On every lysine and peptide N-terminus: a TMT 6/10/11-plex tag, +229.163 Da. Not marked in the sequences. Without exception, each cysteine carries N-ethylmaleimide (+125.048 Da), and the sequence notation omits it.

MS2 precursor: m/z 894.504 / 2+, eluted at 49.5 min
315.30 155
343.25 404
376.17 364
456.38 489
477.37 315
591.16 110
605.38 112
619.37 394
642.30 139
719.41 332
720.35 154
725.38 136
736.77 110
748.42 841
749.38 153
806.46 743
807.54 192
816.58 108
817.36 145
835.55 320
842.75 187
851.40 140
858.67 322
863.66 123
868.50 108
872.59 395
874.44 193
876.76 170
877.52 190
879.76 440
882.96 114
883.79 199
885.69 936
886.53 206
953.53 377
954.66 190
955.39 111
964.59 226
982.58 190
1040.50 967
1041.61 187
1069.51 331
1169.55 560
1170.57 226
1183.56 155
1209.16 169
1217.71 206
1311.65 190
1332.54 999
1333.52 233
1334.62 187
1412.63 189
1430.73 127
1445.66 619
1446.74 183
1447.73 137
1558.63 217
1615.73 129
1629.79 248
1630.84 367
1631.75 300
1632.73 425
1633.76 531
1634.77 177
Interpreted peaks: [(315.30, "a1"), (343.25, "b1"), (376.17, "y1"), (456.38, "b2"), (477.37, "y2 or y6^2"), (605.38, "y3"), (619.37, "b3"), (719.41, "y4"), (720.35, "y4+i"), (748.42, "b4"), (749.38, "b4+i"), (806.46, "y5"), (807.54, "y5+i"), (817.36, "b5-18"), (835.55, "b5"), (885.69, "precursor-18^2"), (953.53, "y6"), (954.66, "y6+i"), (964.59, "b6-18"), (982.58, "b6"), (1040.50, "y7"), (1041.61, "y7+i"), (1069.51, "b7"), (1169.55, "y8"), (1170.57, "y8+i"), (1183.56, "b8"), (1311.65, "b9"), (1332.54, "y9"), (1333.52, "y9+i"), (1412.63, "b10"), (1445.66, "y10"), (1446.74, "y10+i")]
Proposed peptide: LLYESFSNQTK (confidence 0.99)
PTMs: only the fixed ones; Molecular formula: C76[13C]8H132N16[15N]2O24; Calculated mass: 1786.9871 Da; Cleavages seen: 10 of 10; Source protein: Vacuolar protein sorting 13D (Vps13d, B1ART2); Taxon: Mus musculus; Measured neutral mass: 1786.993 Da; Residues whose order the peaks leave open: none

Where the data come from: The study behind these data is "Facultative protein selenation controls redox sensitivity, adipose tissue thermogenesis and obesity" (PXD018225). Sample source (organism): Mus musculus. Peptides were generated by digestion with trypsin. MS/MS on LTQ Orbitrap Velos, fragmentation by CID. Low-resolution MS/MS; allow 0.5 m/z on fragment masses.